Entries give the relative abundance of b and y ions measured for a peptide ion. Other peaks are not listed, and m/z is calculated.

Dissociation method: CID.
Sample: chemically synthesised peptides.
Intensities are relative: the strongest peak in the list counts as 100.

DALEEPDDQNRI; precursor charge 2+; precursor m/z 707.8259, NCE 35
    288.203; 2 [y2]
    300.155; 8 [b3]
    402.246; 4 [y3]
    429.198; 18 [b4]
    493.731; 3 [y8²⁺]
    530.305; 8 [y4]
    558.241; 42 [b5]
    614.794; 24 [y10²⁺]
    642.279; 24 [b11²⁺]
    645.331; 6 [y5]
    650.312; 2 [y11²⁺]
    760.358; 2 [y6]
    770.320; 1 [b7]
    857.411; 100 [y7]
    885.347; 2 [b8]
    986.454; 45 [y8]
    1013.406; 3 [b9]
    1115.496; 17 [y9]
    1127.449; 2 [b10]

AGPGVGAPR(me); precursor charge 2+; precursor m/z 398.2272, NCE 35
    226.119; 1 [b3]
    283.140; 5 [b4]
    286.187; 4 [y2]
    334.198; 100 [y7²⁺]
    357.224; 7 [y3]
    362.709; 5 [y8²⁺]
    382.208; 67 [b5]
    414.246; 85 [y4]
    439.230; 5 [b6]
    510.267; 3 [b7]
    513.314; 6 [y5]
    570.336; 3 [y6]

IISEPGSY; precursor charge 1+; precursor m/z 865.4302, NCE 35
    269.113; 3 [y2]
    326.135; 1 [y3]
    423.187; 100 [y4]
    443.250; 2 [b4]
    552.230; 4 [y5]
    597.324; 2 [b6]
    639.262; 7 [y6]
    684.356; 22 [b7]

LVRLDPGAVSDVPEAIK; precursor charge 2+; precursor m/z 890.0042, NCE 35
    331.234; 4 [y3]
    369.261; 6 [b3]
    411.745; 4 [b8²⁺]
    429.732; 5 [y8²⁺]
    461.279; 3 [b9²⁺]
    479.266; 8 [y9²⁺]
    482.345; 6 [b4]
    504.795; 4 [b10²⁺]
    543.295; 1 [y11²⁺]
    557.329; 21 [y5]
    562.309; 2 [b11²⁺]
    591.822; 3 [y12²⁺]
    597.372; 100 [b5]
    611.843; 4 [b12²⁺]
    649.335; 2 [y13²⁺]
    656.398; 30 [y6]
    660.370; 3 [b13²⁺]
    694.425; 2 [b6]
    724.891; 5 [b14²⁺]
    751.446; 4 [b7]
    760.409; 8 [b15²⁺]
    771.425; 7 [y7]
    783.928; 7 [y15²⁺]
    816.951; 6 [b16²⁺]
    822.483; 6 [b8]
    858.457; 26 [y8]
    921.552; 6 [b9]
    957.525; 4 [y9]
    1008.584; 3 [b10]
    1028.562; 3 [y10]
    1085.584; 1 [y11]
    1123.611; 47 [b11]
    1182.636; 87 [y12]
    1222.679; 30 [b12]
    1319.732; 1 [b13]
    1448.774; 7 [b14]
    1519.812; 5 [b15]
    1632.896; 10 [b16]

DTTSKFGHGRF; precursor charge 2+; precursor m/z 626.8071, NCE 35
    217.082; 3 [b2]
    322.187; 2 [y2]
    360.682; 2 [y6²⁺]
    369.177; 4 [b7²⁺]
    379.209; 11 [y3]
    405.162; 2 [b4]
    424.730; 8 [y7²⁺]
    466.217; 1 [b9²⁺]
    468.246; 19 [y8²⁺]
    516.268; 11 [y4]
    518.770; 20 [y9²⁺]
    533.257; 4 [b5]
    544.268; 45 [b10²⁺]
    569.294; 100 [y10²⁺]
    573.289; 54 [y5]
    680.325; 14 [b6]
    720.358; 80 [y6]
    737.346; 3 [b7]
    848.453; 15 [y7]
    874.405; 10 [b8]
    931.427; 2 [b9]
    935.485; 9 [y8]
    1036.532; 4 [y9]

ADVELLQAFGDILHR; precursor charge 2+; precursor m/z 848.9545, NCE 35
    286.140; 3 [b3]
    312.178; 15 [y2]
    415.182; 8 [b4]
    425.262; 29 [y3]
    429.235; 5 [y7²⁺]
    528.266; 30 [b5]
    538.346; 45 [y4]
    585.325; 6 [y10²⁺]
    641.350; 39 [b6]
    653.373; 20 [y5]
    706.388; 12 [y12²⁺]
    710.394; 89 [y6]
    755.922; 59 [y13²⁺]
    761.899; 6 [b14²⁺]
    769.409; 14 [b7]
    813.436; 8 [y14²⁺]
    840.446; 38 [b8]
    857.463; 71 [y7]
    928.500; 100 [y8]
    987.515; 23 [b9]
    1044.536; 11 [b10]
    1056.558; 92 [y9]
    1159.563; 14 [b11]
    1169.643; 61 [y10]
    1272.647; 15 [b12]
    1282.727; 12 [y11]
    1385.731; 8 [b13]
    1411.769; 5 [y12]
    1522.790; 20 [b14]

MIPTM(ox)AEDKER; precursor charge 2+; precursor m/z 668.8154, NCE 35
    245.132; 1 [b2]
    432.257; 10 [y3]
    447.703; 1 [y7²⁺]
    547.283; 100 [y4]
    603.295; 2 [y10²⁺]
    661.305; 4 [b6]
    747.363; 2 [y6]
    894.399; 1 [y7]
    905.374; 5 [b8]
    1092.499; 12 [y9]
    1162.512; 1 [b10]

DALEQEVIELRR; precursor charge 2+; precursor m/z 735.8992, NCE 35
    300.155; 2 [b3]
    429.198; 2 [b4]
    444.304; 7 [y3]
    457.775; 2 [y7²⁺]
    521.804; 14 [y8²⁺]
    557.257; 2 [b5]
    573.347; 2 [y4]
    586.325; 2 [y9²⁺]
    642.867; 5 [y10²⁺]
    678.386; 100 [y11²⁺]
    686.299; 5 [b6]
    785.368; 7 [b7]
    898.452; 3 [b8]
    914.542; 2 [y7]
    1027.494; 2 [b9]
    1296.679; 8 [b11]

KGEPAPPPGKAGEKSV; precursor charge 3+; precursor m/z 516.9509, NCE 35
    186.124; 2 [b2]
    205.118; 8 [y2]
    290.658; 12 [b6²⁺]
    315.166; 12 [b3]
    333.213; 2 [y3]
    339.184; 5 [b7²⁺]
    359.708; 2 [y7²⁺]
    412.219; 3 [b4]
    436.745; 8 [y9²⁺]
    462.256; 2 [y4]
    480.269; 2 [b10²⁺]
    483.256; 67 [b5]
    485.272; 15 [y10²⁺]
    533.798; 54 [y11²⁺]
    544.298; 2 [b12²⁺]
    569.317; 2 [y12²⁺]
    580.309; 16 [b6]
    590.314; 16 [y6]
    608.820; 11 [b13²⁺]
    617.843; 29 [y13²⁺]
    672.867; 100 [b14²⁺]
    677.362; 4 [b7]
    682.364; 2 [y14²⁺]
    710.875; 48 [y15²⁺]
    716.383; 7 [b15²⁺]
    718.409; 2 [y7]
    775.431; 7 [y8]
    831.436; 6 [b9]
    872.484; 30 [y9]
    969.536; 11 [y10]
    1030.568; 1 [b11]
    1066.589; 6 [y11]

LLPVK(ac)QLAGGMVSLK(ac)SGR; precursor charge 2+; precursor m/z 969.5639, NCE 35
    319.172; 4 [y3]
    489.278; 7 [y4]
    593.402; 3 [b5]
    602.362; 5 [y5]
    689.394; 23 [y6]
    721.461; 4 [b6]
    758.419; 3 [y14²⁺]
    788.462; 11 [y7]
    807.953; 1 [y15²⁺]
    810.481; 2 [b15²⁺]
    834.545; 10 [b7]
    856.480; 100 [y16²⁺]
    882.508; 1 [b17²⁺]
    905.582; 18 [b8]
    913.022; 7 [y17²⁺]
    919.503; 6 [y8]
    976.524; 10 [y9]
    1019.625; 4 [b10]
    1033.546; 31 [y10]
    1104.583; 13 [y11]
    1150.665; 8 [b11]
    1217.667; 6 [y12]
    1249.734; 15 [b12]
    1336.766; 3 [b13]
    1345.726; 8 [y13]
    1449.850; 4 [b14]
    1515.831; 3 [y14]
    1619.955; 7 [b15]
    1706.987; 3 [b16]